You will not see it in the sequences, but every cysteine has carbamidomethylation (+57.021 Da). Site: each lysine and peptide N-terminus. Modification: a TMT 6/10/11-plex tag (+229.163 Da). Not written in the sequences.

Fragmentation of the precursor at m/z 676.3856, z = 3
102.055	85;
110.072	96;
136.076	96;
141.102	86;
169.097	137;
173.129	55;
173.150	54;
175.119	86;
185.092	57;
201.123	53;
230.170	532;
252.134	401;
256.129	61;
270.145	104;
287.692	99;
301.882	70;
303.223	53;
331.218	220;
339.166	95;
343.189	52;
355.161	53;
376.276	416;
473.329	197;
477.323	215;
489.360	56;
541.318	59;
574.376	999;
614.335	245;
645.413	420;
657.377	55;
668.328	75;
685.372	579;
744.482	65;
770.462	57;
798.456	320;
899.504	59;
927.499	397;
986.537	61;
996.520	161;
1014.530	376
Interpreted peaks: [(376.28, "y(1) +K"), (477.32, "y(2) +T"), (574.38, "y(3) +P"), (287.69, "y(3)^2"), (645.41, "y(4) +A"), (744.48, "y(5) +V"), (331.22, "b(1) +T"), (614.34, "b(4) +PGE"), (685.37, "b(5) +A"), (798.46, "b(6) +L"), (927.50, "b(7) +E"), (1014.53, "b(8) +S"), (996.52, "b(8)-H2O"), (303.22, "a(1)"), (657.38, "a(5)"), (770.46, "a(6)"), (899.50, "a(7)"), (986.54, "a(8)"), (141.10, "int(PA-CO)"), (169.10, "int(PA)"), (173.13, "int(TV-CO)"), (185.09, "int(SP)"), (201.12, "int(TV)"), (252.13, "int(PAT-H2O)"), (256.13, "int(SPA)"), (270.15, "int(PAT)"), (355.16, "int(PGEA)"), (102.06, "immonium E"), (230.17, "intact tag")]
Suggested sequence: TPGEALESPATVAPTK [0.99]
Modifications: only the fixed ones; Calculated monoisotopic mass: 2026.1352 Da; Mass error: -0.1 ppm; Explained intensity: 87%; Cleavages seen: 11 of 15; Protein match: Alpha-protein kinase 3 (Alpk3, Q924C5); Observed mass: 2026.135 Da

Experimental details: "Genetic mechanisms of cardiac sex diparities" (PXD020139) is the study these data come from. The sample was sourced from Mus musculus. Conditions of this sample: material: heart; mixed conditions: sexes and strains or genotypes in one TMT set; fraction: 3. Cleaved with trypsin. Peptides were fragmented with HCD and the spectra were recorded on Q Exactive HF.